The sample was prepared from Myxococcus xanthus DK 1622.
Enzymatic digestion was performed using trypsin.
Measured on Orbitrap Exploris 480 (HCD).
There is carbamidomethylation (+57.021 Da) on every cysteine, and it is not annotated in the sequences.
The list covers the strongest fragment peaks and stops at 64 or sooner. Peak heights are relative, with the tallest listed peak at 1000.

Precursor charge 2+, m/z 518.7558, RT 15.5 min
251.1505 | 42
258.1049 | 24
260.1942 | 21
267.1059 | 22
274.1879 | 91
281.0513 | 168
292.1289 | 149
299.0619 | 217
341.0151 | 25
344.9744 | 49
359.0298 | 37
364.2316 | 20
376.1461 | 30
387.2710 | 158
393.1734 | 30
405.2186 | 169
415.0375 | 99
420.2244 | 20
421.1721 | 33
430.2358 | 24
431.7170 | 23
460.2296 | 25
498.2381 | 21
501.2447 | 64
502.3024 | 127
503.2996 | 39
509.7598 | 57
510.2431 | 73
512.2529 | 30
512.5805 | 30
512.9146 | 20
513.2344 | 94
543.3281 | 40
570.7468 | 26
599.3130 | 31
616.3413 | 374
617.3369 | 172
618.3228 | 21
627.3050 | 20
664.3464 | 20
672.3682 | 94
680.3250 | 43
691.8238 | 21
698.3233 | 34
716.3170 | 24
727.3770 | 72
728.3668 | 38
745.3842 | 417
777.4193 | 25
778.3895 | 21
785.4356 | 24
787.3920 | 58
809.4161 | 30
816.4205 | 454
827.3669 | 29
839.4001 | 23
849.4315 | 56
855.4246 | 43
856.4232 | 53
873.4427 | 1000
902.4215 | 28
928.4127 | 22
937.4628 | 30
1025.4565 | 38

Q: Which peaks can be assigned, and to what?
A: y(2) +VR 274.19, y(3) +L 387.27, y(4) +D 502.30, y(5) +N 616.34, y(6) +E 745.38, y(7) +A 816.42, y(8) +G 873.44, b(3) +YGA 292.13, b(4) +E 421.17, y(5)-NH3 599.31, y(6)-H2O 727.38, y(8)-H2O 855.42, y(8)-NH3 856.42, parent-NH3^2 510.24

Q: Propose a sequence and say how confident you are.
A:
1. YGAENDLVR (prob. 0.99)

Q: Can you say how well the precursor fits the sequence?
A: m/z (calc) = 518.7565; error = -1.4 ppm.

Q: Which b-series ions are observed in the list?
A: b3 and b4.

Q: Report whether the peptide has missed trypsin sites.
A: None.